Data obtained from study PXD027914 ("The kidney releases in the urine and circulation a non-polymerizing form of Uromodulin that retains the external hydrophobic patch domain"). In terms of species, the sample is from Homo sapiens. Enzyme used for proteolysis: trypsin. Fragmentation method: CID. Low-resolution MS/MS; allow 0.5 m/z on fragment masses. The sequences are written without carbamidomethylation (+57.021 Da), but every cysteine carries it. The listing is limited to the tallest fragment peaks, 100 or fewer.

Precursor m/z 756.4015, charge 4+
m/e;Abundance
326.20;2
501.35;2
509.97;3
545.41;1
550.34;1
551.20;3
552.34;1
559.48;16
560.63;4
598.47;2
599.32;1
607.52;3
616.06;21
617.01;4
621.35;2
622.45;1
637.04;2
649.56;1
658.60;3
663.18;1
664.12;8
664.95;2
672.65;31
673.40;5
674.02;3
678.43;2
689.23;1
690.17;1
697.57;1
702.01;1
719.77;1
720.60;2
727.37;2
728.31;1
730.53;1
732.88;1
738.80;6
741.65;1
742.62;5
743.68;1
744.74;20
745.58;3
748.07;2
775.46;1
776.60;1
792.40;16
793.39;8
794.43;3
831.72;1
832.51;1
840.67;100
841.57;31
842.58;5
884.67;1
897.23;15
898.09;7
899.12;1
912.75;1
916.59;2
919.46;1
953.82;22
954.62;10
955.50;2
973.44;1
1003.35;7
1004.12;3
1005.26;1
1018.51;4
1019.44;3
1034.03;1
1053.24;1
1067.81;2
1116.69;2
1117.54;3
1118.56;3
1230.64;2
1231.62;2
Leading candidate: HIADLAGNPDLILPVPAFNVIN[Deamidated]GGSHAGNK, likely, 70% or HIADLAGNPDLILPVPAFNVINGGSHAGN[Deamidated]K, unlikely, 15% or HIADLAGNPDLILPVPAFN[Deamidated]VINGGSHAGNK, unlikely, 10%
These differ only in where the modification sits.
Assignments (best match): 559.48 (b11^2), 616.06 (b12^2), 672.65 (b13^2), 678.43 (b7), 727.37 (y8), 728.31 (y8 M+1), 742.62 (y15^2), 744.74 (y22^3), 792.40 (b8), 793.39 (b8 M+1), 840.67 (y17^2), 897.23 (y18^2), 953.82 (y19^2), 1117.54 (b11), 1230.64 (b12), 1231.62 (b12 M+1)